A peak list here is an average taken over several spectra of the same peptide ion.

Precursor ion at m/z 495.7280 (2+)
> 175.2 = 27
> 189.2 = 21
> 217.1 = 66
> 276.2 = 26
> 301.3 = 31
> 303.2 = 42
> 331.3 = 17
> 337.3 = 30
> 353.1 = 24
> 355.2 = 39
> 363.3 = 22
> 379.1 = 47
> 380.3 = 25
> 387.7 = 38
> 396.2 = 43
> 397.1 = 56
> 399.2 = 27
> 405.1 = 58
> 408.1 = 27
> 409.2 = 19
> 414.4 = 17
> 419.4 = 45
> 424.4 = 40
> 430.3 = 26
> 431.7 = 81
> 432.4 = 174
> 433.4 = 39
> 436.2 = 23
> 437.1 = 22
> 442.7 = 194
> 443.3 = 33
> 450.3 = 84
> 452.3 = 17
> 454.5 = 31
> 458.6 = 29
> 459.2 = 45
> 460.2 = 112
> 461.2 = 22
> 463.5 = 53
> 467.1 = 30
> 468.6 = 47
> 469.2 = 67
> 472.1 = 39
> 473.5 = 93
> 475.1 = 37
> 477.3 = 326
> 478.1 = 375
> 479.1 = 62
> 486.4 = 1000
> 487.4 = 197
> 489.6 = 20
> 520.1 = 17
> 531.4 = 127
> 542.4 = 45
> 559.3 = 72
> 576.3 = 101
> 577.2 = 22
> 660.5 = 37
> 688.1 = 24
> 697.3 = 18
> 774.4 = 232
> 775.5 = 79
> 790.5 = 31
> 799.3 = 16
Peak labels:
175.2,y1 +R
432.4,y3 +EQ
531.4,y4 +V
774.4,y6 +NE
217.1,b2 +SE
460.2,b4 +NE
559.3,b5 +V
189.2,a2
486.4,p-18(2+)
433.4,y3 13C
461.2,b4 13C
775.5,y6 13C
Suggested sequence: SENEVEQR - very high, 99%
Modified residues: none
Elemental formula: C38H63N13O18
Monoisotopic mass: 989.4414 Da
Share of listed intensity explained: 40%
Backbone bonds with an ion: 4 of 7
Source protein: N-terminal acetyltransferase B complex subunit arm1 (arm1, Q9Y809)
Residues: 126-133

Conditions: The sample was sourced from Schizosaccharomyces pombe. Spectra were acquired by CID fragmentation. Low-resolution MS/MS; allow 0.5 m/z on fragment masses.